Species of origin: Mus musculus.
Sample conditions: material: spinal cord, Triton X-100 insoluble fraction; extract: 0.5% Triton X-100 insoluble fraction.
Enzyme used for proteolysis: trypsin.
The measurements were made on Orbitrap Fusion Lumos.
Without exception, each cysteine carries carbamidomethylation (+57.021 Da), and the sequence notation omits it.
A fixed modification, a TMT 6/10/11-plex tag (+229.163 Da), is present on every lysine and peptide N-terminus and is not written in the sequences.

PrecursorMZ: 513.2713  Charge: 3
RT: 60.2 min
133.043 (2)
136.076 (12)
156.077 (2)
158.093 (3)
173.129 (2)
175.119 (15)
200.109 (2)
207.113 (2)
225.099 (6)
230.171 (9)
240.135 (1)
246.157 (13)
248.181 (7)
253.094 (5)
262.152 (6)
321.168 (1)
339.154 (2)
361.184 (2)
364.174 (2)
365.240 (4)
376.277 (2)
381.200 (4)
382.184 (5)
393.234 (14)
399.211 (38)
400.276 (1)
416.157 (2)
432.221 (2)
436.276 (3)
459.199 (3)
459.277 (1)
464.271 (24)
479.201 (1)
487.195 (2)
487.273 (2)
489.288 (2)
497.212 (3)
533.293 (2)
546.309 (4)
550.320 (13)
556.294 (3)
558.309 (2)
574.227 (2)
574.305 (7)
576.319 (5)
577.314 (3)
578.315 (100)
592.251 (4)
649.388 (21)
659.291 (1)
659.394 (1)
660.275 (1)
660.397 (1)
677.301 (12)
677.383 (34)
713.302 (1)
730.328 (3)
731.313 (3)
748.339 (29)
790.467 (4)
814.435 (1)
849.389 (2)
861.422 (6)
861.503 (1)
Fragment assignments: 175.119 y1 +R | 262.152 y2 +S | 399.211 y3 +H | 200.109 y3(2+) | 677.301 y5 +YD | 339.154 y5(2+) | 748.339 y6 +A | 861.422 y7 +I | 393.234 b1 +Y | 464.271 b2 +A | 578.315 b3 +N | 677.383 b4 +V | 790.467 b5 +I | 861.503 b6 +A | 158.093 y1-NH3 | 381.200 y3-H2O | 382.184 y3-NH3 | 497.212 y4-NH3 | 659.291 y5-H2O | 660.275 y5-NH3 | 730.328 y6-H2O | 731.313 y6-NH3 | 365.240 a1 | 436.276 a2 | 550.320 a3 | 649.388 a4 | 225.099 HS internal | 253.094 DH internal | 416.157 YDH internal | 487.195 AYDH internal | 136.076 imm. Y | 230.171 intact tag
Interpretation: YANVIAYDHSR, probability 99%
PTMs: only the fixed ones
Elemental formula: C66[13C]4H105N18[15N]O20
Calculated mass: 1536.7888 Da
Share of listed intensity explained: 82%
Backbone bonds with an ion: 9 of 10
Measured neutral mass: 1536.792 Da
Residues whose order the peaks leave open: Y7-D8
Probable second peptide in the scan: TSASIGSLCADAR [z=3] - 246.157 y2 | 361.184 y3 | 432.221 y4 | 489.288 b3 | 576.319 b4 | 592.251 y5 | 849.389 y8